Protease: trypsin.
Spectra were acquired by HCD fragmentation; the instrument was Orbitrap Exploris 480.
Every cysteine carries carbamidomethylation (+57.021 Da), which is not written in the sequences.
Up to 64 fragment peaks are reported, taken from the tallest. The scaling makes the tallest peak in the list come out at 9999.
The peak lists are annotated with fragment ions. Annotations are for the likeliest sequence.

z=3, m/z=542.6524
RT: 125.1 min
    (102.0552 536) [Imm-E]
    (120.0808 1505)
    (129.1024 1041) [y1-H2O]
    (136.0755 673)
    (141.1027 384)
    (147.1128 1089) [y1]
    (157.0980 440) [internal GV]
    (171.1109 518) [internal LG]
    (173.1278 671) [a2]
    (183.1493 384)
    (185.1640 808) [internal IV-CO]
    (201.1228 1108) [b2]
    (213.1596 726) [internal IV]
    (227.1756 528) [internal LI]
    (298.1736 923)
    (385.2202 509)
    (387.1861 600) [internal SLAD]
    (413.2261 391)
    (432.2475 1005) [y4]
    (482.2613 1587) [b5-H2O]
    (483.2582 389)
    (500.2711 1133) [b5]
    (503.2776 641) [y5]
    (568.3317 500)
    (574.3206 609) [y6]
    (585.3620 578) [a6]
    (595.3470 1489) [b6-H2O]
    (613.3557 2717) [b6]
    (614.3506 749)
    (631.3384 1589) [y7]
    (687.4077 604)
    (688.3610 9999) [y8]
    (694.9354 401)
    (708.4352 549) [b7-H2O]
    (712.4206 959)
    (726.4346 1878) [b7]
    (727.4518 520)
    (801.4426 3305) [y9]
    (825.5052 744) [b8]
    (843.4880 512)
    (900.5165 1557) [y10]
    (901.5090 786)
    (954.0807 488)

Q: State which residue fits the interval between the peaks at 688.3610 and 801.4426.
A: Taking the difference yields 113.0816, in agreement with leucine or isoleucine (L/I), residue mass 113.0841.

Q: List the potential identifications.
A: ISLADLIVLGGAAGVEK
Confidence: very high

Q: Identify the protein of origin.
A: Catalase-peroxidase (katG, Q1M498, Rhizobium johnstonii), residues 525 to 541 (not unique: other genes encoding it, 1).